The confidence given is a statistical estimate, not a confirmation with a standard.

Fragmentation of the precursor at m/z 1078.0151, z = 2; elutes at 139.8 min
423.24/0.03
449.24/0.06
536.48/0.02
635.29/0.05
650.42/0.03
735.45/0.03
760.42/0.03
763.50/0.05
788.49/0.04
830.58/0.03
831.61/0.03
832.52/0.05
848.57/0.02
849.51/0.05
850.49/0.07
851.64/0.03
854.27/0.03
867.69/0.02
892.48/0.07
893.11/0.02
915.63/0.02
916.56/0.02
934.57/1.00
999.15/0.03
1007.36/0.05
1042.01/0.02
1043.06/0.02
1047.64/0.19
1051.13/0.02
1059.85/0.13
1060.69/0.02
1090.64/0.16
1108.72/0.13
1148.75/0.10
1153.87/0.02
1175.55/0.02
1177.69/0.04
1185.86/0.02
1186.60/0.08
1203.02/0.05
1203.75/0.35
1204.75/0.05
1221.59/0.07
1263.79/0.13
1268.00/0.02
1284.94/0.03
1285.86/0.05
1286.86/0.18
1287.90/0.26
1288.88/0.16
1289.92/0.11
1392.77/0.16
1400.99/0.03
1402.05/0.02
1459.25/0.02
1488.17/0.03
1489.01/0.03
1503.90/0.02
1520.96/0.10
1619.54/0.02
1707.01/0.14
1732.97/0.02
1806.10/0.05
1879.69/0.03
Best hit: (+57.02)-YEVWQEDTLPSDVLFEK, favoured, 70%
Neutral mass: 2154.016 Da
Explained peaks: 423.24 -> y3, 449.24 -> b3, 536.48 -> y4, 735.45 -> a5, 763.50 -> b5, 854.27 -> y14 2+, 892.48 -> b6, 934.57 -> y8, 1007.36 -> b7, 1047.64 -> y9, 1090.64 -> b8-H2O, 1108.72 -> b8, 1148.75 -> y10, 1203.75 -> b9-H2O, 1221.59 -> b9, 1263.79 -> y11, 1392.77 -> y12, 1520.96 -> y13, 1707.01 -> y14, 1732.97 -> b14, 1806.10 -> y15

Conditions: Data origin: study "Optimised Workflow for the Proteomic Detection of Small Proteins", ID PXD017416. This one is from Bacillus subtilis subsp. subtilis str. 168. The peptides result from digestion with trypsin. Note that fragmentation was by CID. Fragment masses are of low resolution, good to about 0.5 m/z.